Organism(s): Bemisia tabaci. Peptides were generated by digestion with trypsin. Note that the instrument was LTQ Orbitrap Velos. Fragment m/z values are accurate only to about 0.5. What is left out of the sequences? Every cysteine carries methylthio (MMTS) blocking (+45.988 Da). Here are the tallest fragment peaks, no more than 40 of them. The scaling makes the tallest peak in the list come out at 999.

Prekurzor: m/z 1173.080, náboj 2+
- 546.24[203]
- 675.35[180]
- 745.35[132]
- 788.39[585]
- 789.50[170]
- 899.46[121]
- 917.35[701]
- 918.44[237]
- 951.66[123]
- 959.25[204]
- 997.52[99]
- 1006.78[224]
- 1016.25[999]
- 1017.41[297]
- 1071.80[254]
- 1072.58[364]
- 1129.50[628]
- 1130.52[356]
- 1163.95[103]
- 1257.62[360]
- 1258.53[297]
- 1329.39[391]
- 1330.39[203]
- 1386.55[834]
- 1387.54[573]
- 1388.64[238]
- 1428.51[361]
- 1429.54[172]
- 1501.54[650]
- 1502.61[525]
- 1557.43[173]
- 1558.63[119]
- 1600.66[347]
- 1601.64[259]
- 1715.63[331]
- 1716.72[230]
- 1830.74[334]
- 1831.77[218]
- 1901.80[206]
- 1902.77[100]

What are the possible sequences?
AMLQADDVDEKIVELEEELR
Posterior probability: 99%

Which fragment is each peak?
y4 546.24, y5 675.35, b7 745.35, y6 788.39, y6 iso1 789.50, y7 917.35, y7 iso1 918.44, y16++ 951.66, b9 959.25, y8 1016.25, y8 iso1 1017.41, y18++ 1071.80, y9 1129.50, y9 iso1 1130.52, p-H2O++ 1163.95, y10 1257.62, y10 iso1 1258.53, b12 1329.39, b12 iso1 1330.39, y11 1386.55, y11 iso1 1387.54, b13 1428.51, b13 iso1 1429.54, y12 1501.54, y12 iso1 1502.61, b14 1557.43, y13 1600.66, y13 iso1 1601.64, y14 1715.63, y14 iso1 1716.72, y15 1830.74, y15 iso1 1831.77, y16 1901.80, y16 iso1 1902.77

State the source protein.
Tropomyosin (BEMITA_LOCUS3840, A0A9P0CE00), residues 179 to 198.